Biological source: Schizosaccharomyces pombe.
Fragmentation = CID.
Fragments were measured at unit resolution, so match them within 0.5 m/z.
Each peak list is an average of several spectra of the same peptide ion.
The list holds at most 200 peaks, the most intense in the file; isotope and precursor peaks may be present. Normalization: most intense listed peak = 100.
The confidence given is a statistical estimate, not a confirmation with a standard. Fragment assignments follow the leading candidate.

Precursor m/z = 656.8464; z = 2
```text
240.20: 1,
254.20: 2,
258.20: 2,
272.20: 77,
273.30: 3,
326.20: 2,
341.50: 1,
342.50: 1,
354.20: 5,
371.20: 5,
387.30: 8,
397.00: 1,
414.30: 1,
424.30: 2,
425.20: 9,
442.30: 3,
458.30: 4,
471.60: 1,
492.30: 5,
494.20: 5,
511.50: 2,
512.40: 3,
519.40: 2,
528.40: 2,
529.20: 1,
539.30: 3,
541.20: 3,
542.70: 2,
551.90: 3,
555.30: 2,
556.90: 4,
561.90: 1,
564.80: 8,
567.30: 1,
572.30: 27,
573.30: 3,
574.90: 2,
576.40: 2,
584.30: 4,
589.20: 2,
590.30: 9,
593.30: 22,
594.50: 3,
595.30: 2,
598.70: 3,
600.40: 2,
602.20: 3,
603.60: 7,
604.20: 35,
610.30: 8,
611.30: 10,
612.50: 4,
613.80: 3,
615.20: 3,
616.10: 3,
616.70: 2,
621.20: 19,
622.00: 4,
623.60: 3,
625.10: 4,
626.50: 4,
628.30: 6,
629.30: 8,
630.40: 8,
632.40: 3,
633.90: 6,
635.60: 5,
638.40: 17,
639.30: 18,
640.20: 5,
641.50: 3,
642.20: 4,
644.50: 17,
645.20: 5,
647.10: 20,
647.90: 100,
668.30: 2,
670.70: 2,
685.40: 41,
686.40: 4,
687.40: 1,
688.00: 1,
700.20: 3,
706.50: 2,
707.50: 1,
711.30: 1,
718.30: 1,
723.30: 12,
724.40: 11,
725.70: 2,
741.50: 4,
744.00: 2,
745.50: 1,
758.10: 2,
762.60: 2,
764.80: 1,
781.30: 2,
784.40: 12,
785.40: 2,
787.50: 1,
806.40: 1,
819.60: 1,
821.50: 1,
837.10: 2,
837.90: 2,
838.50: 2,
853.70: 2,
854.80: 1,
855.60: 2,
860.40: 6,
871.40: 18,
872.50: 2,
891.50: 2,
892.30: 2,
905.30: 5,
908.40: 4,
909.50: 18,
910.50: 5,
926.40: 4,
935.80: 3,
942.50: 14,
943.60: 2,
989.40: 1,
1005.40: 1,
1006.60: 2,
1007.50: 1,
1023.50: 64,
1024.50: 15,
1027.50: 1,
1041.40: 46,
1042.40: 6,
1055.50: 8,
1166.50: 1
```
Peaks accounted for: 254.20 y2-H2O; 258.20 b2; 272.20 y2; 354.20 b3-NH3; 371.20 b3; 387.30 y3; 424.30 b4-H2O; 425.20 b4-NH3; 442.30 b4; 458.30 y4; 572.30 y5; 573.30 y5 iso1; 593.30 y11++; 610.30 b6-H2O; 611.30 b6-NH3; 628.30 b6; 647.90 precursor-H2O++; 685.40 y6; 686.40 y6 iso1; 741.50 b7; 784.40 y7; 785.40 y7 iso1; 838.50 b8-NH3; 871.40 y8; 872.50 y8 iso1; 908.40 b9-H2O; 909.50 b9-NH3; 910.50 b9-NH3 iso1; 942.50 y9; 943.60 y9 iso1; 1023.50 b10-H2O; 1041.40 b10; 1042.40 b10 iso1; 1055.50 y10
Candidates, best first: {"QEIASVINADPR": "99%"}
Calculated monoisotopic mass: 1311.6783 Da; Protein: Probable cysteine desulfurase, mitochondrial (SPBC21D10.11c, O74351); Residues: 153-164; Order taken from the database: P11-R12